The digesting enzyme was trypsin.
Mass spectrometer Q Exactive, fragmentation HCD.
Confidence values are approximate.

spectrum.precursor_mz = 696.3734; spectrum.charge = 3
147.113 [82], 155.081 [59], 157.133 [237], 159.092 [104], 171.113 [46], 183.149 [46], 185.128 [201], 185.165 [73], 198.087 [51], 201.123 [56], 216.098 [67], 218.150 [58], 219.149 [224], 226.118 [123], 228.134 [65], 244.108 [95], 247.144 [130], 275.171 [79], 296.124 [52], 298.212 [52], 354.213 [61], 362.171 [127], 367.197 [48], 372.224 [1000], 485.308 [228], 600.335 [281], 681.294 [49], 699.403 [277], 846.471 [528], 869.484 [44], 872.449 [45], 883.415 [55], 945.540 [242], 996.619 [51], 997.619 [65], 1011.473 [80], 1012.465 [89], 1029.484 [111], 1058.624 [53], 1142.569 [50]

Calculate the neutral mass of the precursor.
It is 2086.098 Da, since (m/z − 1.00728) × 3 gives that value.

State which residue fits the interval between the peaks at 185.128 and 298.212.
The residue matching the gap of 113.084 is leucine or isoleucine (L/I), residue mass 113.084.

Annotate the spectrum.
147.113 [y1], 218.150 [y2], 275.171 [y3], 372.224 [y4], 485.308 [y5], 600.335 [y6], 699.403 [y7], 846.471 [y8], 945.540 [y9], 1058.624 [y10], 185.128 [b2], 298.212 [b3], 1029.484 [b10], 1142.569 [b11], 201.123 [y2-NH3], 354.213 [y4-H2O], 883.415 [b9-H2O], 1011.473 [b10-H2O], 1012.465 [b10-NH3], 157.133 [a2], 155.081 [internal-PG], 198.087 [internal-NT-H2O], 216.098 [internal-NT], 219.149 [internal-VF-CO], 226.118 [internal-PGA], 228.134 [internal-LN], 247.144 [internal-VF], 362.171 [internal-FVD]

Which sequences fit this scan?
AILNTEDGSQIVFVDLPGAK
Match probability: 99%

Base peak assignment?
The annotation at m/z 372.224 is y4, which stands for the last 4 residues (PGAK), charge 1+.

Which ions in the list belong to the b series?
b2, b3, b10 and b11.

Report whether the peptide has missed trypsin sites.
None were missed.